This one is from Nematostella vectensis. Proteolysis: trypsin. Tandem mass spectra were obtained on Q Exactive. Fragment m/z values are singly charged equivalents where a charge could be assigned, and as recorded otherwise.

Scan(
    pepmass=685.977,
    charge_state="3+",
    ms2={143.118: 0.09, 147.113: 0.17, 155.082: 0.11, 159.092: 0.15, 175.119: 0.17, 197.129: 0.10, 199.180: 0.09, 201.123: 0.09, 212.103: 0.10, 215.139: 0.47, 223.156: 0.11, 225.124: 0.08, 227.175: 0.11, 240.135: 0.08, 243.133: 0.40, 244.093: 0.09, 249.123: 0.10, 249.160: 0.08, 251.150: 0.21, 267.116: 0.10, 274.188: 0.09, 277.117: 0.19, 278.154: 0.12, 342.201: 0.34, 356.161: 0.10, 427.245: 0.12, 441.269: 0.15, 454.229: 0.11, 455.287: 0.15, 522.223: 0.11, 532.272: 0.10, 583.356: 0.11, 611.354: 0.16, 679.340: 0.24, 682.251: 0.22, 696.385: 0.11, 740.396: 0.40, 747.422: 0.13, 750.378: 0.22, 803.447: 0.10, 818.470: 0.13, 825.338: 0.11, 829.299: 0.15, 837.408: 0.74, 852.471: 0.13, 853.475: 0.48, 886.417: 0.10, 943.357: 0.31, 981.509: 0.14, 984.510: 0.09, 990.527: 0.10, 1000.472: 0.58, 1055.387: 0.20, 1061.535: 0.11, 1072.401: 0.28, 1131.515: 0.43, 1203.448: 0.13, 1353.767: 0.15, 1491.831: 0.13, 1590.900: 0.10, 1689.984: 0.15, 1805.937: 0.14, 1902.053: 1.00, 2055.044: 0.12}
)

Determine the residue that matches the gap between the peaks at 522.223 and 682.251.
For a gap of 160.028, the match is cysteine (C) with carbamidomethylation, with residue mass 160.031.

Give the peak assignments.
y1 147.113
y2 278.154
b8^2 427.245
internal PNIE 454.229
y4 522.223
a6 583.356
b6 611.354
b12-NH3^2 679.340
y5 682.251
b7 740.396
b8 853.475
y7 943.357
b9 984.510
y8-NH3 1055.387
y8 1072.401
y9 1203.448

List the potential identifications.
TGKPNIELMENFC(cam)DEMK
Assignment confidence: 0.99

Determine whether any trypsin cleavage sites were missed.
It has none.

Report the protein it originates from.
Protein NDRG3 (NEMVEDRAFT_v1g247562, A7SUY2), residues 192 to 208.